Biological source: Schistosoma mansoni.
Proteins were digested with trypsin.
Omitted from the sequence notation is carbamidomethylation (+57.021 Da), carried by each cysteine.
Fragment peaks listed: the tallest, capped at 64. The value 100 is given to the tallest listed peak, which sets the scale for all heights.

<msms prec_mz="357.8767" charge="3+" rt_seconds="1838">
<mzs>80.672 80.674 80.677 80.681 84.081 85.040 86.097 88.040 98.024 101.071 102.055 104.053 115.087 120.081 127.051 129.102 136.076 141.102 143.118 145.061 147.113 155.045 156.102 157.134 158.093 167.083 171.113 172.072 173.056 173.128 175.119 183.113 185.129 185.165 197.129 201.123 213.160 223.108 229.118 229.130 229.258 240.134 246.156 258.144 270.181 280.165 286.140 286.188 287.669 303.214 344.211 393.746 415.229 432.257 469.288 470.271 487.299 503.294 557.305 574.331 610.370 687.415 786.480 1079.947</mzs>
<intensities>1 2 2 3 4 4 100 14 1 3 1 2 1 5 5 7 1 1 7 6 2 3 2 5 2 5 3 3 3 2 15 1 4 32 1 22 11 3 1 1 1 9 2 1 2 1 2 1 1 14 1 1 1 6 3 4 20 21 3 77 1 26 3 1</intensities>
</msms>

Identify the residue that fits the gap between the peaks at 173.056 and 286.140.
Observed difference: 113.084. Matching residue: leucine or isoleucine (L/I). Residue mass: 113.084.

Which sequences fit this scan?
1. DGIVLAAEKR	99%

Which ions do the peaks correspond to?
* 84.08 = immonium K-17
* 86.10 = immonium L/I
* 88.04 = a1
* 102.06 = immonium E
* 143.12 = internal-GI-28
* 145.06 = a2
* 155.05 = b2-18
* 157.13 = internal-LA-28
* 158.09 = y1-17
* 171.11 = internal-GI
* 173.06 = b2
* 175.12 = y1
* 185.13 = internal-LA
* 185.17 = internal-IV-28
* 213.16 = internal-IV
* 258.14 = a3
* 270.18 = internal-GIV
* 286.14 = b3
* 286.19 = y2-17
* 287.67 = y5(2+)
* 303.21 = y2
* 344.21 = y6(2+)
* 393.75 = y7(2+)
* 415.23 = y3-17
* 432.26 = y3
* 503.29 = y4
* 557.31 = y5-17
* 574.33 = y5
* 687.42 = y6
* 786.48 = y7

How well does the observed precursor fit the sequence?
Calc. m/z 357.8767, error -0.1 ppm.

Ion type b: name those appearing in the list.
b2 and b3.

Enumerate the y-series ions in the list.
y1, y2, y3, y4, y5, y6 and y7.